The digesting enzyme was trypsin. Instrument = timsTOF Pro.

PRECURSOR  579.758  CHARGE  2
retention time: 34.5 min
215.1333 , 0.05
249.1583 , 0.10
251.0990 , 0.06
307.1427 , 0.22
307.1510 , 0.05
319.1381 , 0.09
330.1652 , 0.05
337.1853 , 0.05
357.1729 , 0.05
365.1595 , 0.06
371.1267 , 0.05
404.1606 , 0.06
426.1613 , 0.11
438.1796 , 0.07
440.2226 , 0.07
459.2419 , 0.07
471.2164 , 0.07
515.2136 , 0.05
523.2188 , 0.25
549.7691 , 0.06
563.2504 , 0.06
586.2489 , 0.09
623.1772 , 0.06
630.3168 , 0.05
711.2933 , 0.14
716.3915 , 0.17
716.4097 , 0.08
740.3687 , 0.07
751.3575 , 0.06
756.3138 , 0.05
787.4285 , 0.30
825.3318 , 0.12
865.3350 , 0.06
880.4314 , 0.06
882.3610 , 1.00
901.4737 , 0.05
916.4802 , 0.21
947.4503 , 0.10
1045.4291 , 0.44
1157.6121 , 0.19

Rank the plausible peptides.
IYGNC(cam)LMC(cam)K (confidence 99%)

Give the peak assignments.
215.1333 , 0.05 n/a
249.1583 , 0.10 a2
251.0990 , 0.06 n/a
307.1427 , 0.22 y2
307.1510 , 0.05 n/a
319.1381 , 0.09 n/a
330.1652 , 0.05 n/a
337.1853 , 0.05 n/a
357.1729 , 0.05 n/a
365.1595 , 0.06 n/a
371.1267 , 0.05 n/a
404.1606 , 0.06 n/a
426.1613 , 0.11 n/a
438.1796 , 0.07 y3
440.2226 , 0.07 n/a
459.2419 , 0.07 n/a
471.2164 , 0.07 n/a
515.2136 , 0.05 n/a
523.2188 , 0.25 y8(2+)
549.7691 , 0.06 n/a
563.2504 , 0.06 n/a
586.2489 , 0.09 n/a
623.1772 , 0.06 n/a
630.3168 , 0.05 n/a
711.2933 , 0.14 y5
716.3915 , 0.17 n/a
716.4097 , 0.08 n/a
740.3687 , 0.07 n/a
751.3575 , 0.06 n/a
756.3138 , 0.05 n/a
787.4285 , 0.30 n/a
825.3318 , 0.12 y6
865.3350 , 0.06 y7-NH3
880.4314 , 0.06 n/a
882.3610 , 1.00 y7
901.4737 , 0.05 n/a
916.4802 , 0.21 n/a
947.4503 , 0.10 n/a
1045.4291 , 0.44 y8
1157.6121 , 0.19 n/a

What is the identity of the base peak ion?
The peak at m/z 882.3610 is the ion y7, which here means the last 7 residues (GNCLMCK), charge 1+.

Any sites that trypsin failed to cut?
No site was missed.

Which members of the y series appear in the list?
y2, y3, y5, y6, y7 and y8.